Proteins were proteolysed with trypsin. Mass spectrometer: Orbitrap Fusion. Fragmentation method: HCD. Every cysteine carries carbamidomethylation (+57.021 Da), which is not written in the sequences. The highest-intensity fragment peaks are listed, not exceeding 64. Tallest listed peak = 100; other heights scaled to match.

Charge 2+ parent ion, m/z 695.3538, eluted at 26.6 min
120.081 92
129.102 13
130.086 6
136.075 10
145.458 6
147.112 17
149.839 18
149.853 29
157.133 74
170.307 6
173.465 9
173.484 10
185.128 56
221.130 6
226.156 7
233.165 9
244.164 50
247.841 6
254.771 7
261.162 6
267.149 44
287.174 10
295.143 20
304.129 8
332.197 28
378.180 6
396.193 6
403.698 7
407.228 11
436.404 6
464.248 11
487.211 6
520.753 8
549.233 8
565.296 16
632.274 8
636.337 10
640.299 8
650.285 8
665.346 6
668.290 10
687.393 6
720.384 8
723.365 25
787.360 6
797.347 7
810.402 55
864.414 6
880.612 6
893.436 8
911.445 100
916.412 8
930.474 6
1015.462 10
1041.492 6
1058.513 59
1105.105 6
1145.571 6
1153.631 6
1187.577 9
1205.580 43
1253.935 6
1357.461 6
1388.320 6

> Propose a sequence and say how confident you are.
AIFFTSGTTGYPK, probability 0.99

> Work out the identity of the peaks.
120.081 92 imm(F)
129.102 13 y1-H2O+
130.086 6 y1-NH3+
136.075 10 imm(Y)
145.458 6 ?
147.112 17 y1+
149.839 18 ?
149.853 29 ?
157.133 74 a2+
170.307 6 ?
173.465 9 ?
173.484 10 ?
185.128 56 b2+
221.130 6 ?
226.156 7 y2-H2O+
233.165 9 ?
244.164 50 y2+
247.841 6 ?
254.771 7 ?
261.162 6 ?
267.149 44 int(FF-CO)
287.174 10 ?
295.143 20 int(FF)
304.129 8 ?
332.197 28 b3+
378.180 6 int(FFT-H2O)
396.193 6 int(FFT)
403.698 7 ?
407.228 11 y3+
436.404 6 ?
464.248 11 y4+
487.211 6 ?
520.753 8 y10-H2O++
549.233 8 ?
565.296 16 y5+
632.274 8 ?
636.337 10 ?
640.299 8 ?
650.285 8 ?
665.346 6 ?
668.290 10 ?
687.393 6 ?
720.384 8 ?
723.365 25 y7+
787.360 6 ?
797.347 7 ?
810.402 55 y8+
864.414 6 ?
880.612 6 ?
893.436 8 y9-H2O+
911.445 100 y9+
916.412 8 ?
930.474 6 ?
1015.462 10 ?
1041.492 6 y10-NH3+
1058.513 59 y10+
1105.105 6 ?
1145.571 6 ?
1153.631 6 ?
1187.577 9 y11-H2O+
1205.580 43 y11+
1253.935 6 ?
1357.461 6 ?
1388.320 6 ?

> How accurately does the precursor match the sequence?
Calculation gives m/z 695.3561, hence an error of -3.3 ppm.

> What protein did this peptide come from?
Acyl-coenzyme A synthetase ACSM1, mitochondrial (Acsm1, Q91VA0), residues 218 to 230.

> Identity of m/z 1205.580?
It is y11+ at m/z 1205.580: the last 11 residues (FFTSGTTGYPK), charge 1+.